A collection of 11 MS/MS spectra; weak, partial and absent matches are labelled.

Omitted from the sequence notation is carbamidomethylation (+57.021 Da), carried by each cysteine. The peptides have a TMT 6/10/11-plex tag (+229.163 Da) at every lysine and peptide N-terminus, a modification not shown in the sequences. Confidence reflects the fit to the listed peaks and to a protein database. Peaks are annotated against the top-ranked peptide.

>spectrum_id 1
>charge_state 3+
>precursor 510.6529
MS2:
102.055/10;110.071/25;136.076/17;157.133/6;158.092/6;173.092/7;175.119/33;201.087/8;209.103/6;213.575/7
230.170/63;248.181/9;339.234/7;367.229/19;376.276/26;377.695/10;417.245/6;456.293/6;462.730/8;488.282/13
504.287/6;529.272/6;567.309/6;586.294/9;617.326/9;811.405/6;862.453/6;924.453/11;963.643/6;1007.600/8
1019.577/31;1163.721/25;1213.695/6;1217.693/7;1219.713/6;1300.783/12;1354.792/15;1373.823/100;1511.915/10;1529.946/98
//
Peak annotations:
376.276 y1
963.643 y4
1163.721 y6
367.229 b1
567.309 b3
339.234 a1
1529.946 precursor
102.055 E immonium
110.071 H immonium
230.170 intact tag
Leading candidate: HAEVMKK
Reliability: good, 85%
Formula: C60[13C]12H123N14[15N]3O16S | Source protein: Ubiquitin-like-conjugating enzyme ATG3 (ATG3, Q9NT62) | Order not shown by the fragments: A2-E3, V4-K6

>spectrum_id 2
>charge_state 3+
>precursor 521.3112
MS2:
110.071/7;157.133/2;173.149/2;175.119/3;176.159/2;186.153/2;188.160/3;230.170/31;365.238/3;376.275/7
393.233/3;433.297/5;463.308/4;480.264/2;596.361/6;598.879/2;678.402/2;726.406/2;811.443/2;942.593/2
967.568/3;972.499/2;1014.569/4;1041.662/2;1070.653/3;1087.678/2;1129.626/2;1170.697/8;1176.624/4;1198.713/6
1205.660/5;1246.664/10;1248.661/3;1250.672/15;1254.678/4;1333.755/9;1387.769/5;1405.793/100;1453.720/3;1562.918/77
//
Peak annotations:
376.275 y1
433.297 y2
596.361 y3
393.233 b1
480.264 b2
1129.626 b5
365.238 a1
230.170 intact tag
Leading candidate: YSKEYGK
Reliability: good, 90%
Formula: C64[13C]12H119N12[15N]3O19 | Source protein: IST1 homolog (IST1, P53990) | Order not shown by the fragments: K3-E4

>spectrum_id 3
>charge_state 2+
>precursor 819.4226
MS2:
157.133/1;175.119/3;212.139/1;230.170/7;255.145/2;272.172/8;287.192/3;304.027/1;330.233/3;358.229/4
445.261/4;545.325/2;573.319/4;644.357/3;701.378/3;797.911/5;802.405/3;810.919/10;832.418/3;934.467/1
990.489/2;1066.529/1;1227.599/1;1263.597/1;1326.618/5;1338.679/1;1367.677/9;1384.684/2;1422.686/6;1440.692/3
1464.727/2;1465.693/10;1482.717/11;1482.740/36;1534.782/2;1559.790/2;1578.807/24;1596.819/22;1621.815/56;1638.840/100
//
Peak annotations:
175.119 y1
272.172 y2
287.192 b1
358.229 b2
445.261 b3
573.319 b4
644.357 b5
701.378 b6
832.418 b7
990.489 b9
255.145 y2-NH3
1263.597 y12-NH3
330.233 a2
545.325 a4
230.170 intact tag
Leading candidate: GASQAGMTGYGRPR
Reliability: good, 90%
Formula: C65[13C]4H113N22[15N]O21S | Source protein: Transgelin (TAGLN, Q01995) | Order not shown by the fragments: T8-G9, Y10-R12

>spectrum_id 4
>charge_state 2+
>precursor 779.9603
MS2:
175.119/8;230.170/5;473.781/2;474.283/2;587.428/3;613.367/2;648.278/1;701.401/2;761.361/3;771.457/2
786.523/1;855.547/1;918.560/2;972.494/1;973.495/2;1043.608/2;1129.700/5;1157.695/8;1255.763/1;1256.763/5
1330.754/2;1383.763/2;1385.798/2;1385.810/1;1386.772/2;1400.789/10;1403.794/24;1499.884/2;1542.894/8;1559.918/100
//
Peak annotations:
175.119 y1
613.367 y5
972.494 y8
587.428 b1
786.523 b3
473.781 b4^2
1043.608 b5
1255.763 b7
230.170 intact tag
Leading candidate: KAQCPIVER
Reliability: good, 90%
Formula: C62[13C]8H121N17[15N]2O18S | Source protein: Small ribosomal subunit protein uS7 (RPS5, P46782) | Order not shown by the fragments: A2-Q3, I6-V7

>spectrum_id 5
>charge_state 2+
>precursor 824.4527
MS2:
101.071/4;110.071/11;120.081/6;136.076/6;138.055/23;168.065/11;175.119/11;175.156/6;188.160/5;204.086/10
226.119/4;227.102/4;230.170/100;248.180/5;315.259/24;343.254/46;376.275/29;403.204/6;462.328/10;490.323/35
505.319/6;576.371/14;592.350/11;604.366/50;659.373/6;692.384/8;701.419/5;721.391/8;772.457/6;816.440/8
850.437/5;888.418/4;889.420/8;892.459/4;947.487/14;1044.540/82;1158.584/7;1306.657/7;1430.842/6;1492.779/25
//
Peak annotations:
376.275 y1
505.319 y2
592.350 y3
721.391 y4
850.437 y5
947.487 y6
1044.540 y7
1158.584 y8
343.254 b1
490.323 b2
604.366 b3
701.419 b4
315.259 a1
462.328 a2
576.371 a3
227.102 PE internal
120.081 F immonium
230.170 intact tag
Leading candidate: LFNPPEESEK
Reliability: firm, 99%
Formula: C69[13C]8H120N14[15N]2O23 | Source protein: COX assembly mitochondrial protein 2 homolog (CMC2, Q9NRP2) | Order not shown by the fragments: none

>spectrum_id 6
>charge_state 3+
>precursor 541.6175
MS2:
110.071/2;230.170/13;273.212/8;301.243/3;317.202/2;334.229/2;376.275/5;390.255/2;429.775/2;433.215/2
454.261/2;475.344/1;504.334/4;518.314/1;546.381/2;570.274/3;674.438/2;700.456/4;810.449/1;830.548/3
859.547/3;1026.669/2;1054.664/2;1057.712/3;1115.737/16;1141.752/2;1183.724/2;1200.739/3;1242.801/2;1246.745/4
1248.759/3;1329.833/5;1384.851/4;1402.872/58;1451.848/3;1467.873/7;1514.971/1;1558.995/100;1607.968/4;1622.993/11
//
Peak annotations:
433.215 y5
570.274 y6
317.202 b1
454.261 b2
110.071 H immonium
230.170 intact tag
Leading candidate: SHVAGQMLHGGGSR
Reliability: good, 90%
Formula: C64[13C]4H112N23[15N]O20S | Source protein: Carnitine O-acetyltransferase (CRAT, P43155) | Order not shown by the fragments: V3-L8, G10-R14

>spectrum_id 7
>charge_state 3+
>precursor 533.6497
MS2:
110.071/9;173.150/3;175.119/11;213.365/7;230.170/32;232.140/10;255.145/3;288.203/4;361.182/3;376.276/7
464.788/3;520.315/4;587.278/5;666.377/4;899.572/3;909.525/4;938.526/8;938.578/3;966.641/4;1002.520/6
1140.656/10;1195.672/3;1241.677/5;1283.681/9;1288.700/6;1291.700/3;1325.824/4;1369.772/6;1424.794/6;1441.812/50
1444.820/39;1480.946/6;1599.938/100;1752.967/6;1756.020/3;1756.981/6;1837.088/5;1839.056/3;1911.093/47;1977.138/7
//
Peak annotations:
376.276 y1
230.170 intact tag
Leading candidate: SQKEYEK
Reliability: tentative, 55%

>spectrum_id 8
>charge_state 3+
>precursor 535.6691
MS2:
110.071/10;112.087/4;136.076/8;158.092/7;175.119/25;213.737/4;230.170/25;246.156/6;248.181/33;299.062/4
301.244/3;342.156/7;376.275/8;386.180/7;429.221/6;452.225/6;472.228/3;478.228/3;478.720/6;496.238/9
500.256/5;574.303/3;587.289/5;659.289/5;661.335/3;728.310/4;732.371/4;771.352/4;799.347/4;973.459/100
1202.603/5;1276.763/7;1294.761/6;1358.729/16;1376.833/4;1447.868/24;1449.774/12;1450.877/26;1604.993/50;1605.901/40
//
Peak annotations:
376.275 y1
1276.763 y8
301.244 a1
1604.993 precursor
230.170 intact tag
Leading candidate: VSGKEQAAK
Reliability: fair, 65%

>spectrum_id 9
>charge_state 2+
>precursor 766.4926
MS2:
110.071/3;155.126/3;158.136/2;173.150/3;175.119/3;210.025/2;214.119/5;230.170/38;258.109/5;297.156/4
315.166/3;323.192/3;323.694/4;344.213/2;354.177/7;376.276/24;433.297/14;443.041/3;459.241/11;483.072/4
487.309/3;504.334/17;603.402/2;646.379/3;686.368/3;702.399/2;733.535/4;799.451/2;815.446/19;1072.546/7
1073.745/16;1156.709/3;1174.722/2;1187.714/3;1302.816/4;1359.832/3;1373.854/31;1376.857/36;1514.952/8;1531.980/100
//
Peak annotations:
376.276 y1
733.535 y2
1073.745 y5
344.213 b1
459.241 b2
686.368 b4
799.451 b5
1156.709 b6
1531.980 precursor
230.170 intact tag
Leading candidate: NDLNLKK
Reliability: good, 95%
Formula: C60[13C]12H125N14[15N]3O18 | Source protein: Desmoplakin (DSP, P15924) | Order not shown by the fragments: L3-N4

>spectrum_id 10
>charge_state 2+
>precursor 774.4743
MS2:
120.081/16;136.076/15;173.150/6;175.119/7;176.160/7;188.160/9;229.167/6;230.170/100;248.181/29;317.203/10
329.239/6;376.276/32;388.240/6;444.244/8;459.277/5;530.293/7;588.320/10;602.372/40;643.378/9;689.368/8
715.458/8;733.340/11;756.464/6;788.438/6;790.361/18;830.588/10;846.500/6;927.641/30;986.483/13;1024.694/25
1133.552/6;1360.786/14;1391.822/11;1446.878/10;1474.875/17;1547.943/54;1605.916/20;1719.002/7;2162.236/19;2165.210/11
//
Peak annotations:
376.276 y1
1547.943 precursor
230.170 intact tag
Leading candidate: GLGETATVLTK
Reliability: tentative, 60%

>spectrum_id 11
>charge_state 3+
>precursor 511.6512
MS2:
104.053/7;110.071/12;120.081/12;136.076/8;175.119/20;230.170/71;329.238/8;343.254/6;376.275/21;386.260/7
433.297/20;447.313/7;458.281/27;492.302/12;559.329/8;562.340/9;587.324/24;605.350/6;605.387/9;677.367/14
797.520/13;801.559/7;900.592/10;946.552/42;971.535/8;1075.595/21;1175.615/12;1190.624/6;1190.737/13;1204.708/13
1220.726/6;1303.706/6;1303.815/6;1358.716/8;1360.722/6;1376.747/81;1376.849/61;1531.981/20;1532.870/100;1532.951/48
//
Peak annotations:
175.119 y1
797.520 y5
1204.708 y8
329.238 b1
492.302 b2
605.387 b3
1190.737 b6
104.053 M immonium
136.076 Y immonium
230.170 intact tag
Leading candidate: VYIMPKPAR
Reliability: good, 90%
Formula: C66[13C]8H123N15[15N]2O15S | Source protein: Integrator complex subunit 4 (INTS4, Q96HW7) | Order not shown by the fragments: P5-K6, P7-A8

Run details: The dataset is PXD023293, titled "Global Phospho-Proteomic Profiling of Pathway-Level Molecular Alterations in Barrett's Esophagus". Organism(s): Homo sapiens. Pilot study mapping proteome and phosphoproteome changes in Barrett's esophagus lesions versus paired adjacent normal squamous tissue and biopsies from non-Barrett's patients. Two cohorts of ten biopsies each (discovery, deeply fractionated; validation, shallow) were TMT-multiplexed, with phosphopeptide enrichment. Proteins were proteolysed with trypsin. Instrument used: Q Exactive HF-X. Note that fragments of known charge are reported as if singly charged.